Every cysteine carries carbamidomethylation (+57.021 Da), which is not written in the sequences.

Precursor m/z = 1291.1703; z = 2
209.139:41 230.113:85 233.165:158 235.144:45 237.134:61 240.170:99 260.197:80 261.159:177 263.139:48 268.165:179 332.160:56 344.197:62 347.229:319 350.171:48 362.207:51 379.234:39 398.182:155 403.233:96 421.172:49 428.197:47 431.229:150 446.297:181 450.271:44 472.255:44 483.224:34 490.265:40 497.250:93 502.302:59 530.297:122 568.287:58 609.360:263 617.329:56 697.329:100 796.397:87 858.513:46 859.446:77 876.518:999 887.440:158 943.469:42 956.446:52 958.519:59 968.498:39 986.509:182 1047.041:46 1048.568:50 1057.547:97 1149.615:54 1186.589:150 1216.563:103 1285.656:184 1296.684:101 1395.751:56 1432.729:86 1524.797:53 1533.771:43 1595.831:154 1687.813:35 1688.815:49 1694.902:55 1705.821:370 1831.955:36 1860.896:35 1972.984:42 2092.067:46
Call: FLTQPYHVAEVFTGDPGIYVSLK 99%
Calculated monoisotopic mass: 2580.3264 Da | Precursor error: -0.1 ppm | Matched intensity: 88% | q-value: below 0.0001 | Protein: ATP synthase subunit beta (atpD, B6EHG4) | Location: 407-429 | Species: Aliivibrio salmonicida | Order taken from the database: F1-L2, P5-Y6, G14-D15, P16-I18, L22-K23
Fragment matches:
209.139,HV-28 internal
230.113,TQ internal
233.165,a2
235.144,YV-28 internal
237.134,HV internal
260.197,y2
261.159,b2
263.139,YV internal
268.165,PGI internal
332.160,YVS-18 internal
344.197,b3-18
347.229,y3
350.171,YVS internal
362.207,b3
398.182,PYH internal
421.172,FTGD internal
431.229,PGIY internal
446.297,y4
472.255,b4-18
490.265,b4
497.250,PYHV internal
530.297,PGIYV internal
568.287,PYHVA internal
609.360,y5
617.329,PGIYVS internal
697.329,PYHVAE internal
858.513,y8-18
859.446,a7
876.518,y8
887.440,b7
958.519,a8
968.498,b8-18
986.509,b8
1048.568,y10
1057.547,b9
1149.615,y11
1186.589,b10
1285.656,b11
1296.684,y12
1395.751,y13
1432.729,b12
1524.797,y14
1533.771,b13
1595.831,y15
1687.813,b15-18
1688.815,b15-18 isotope
1694.902,y16
1705.821,b15
1831.955,y17
1972.984,b18
2092.067,y19

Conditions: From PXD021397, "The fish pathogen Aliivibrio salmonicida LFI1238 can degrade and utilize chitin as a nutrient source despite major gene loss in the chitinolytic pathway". The sample is from Aliivibrio salmonicida LFI1238. Experimental condition: strain: LFI1238; medium: minimal medium with 1% beta-chitin as sole carbon source; time: mid-exponential phase. The digestion used trypsin. Run on Q Exactive, fragmented with HCD.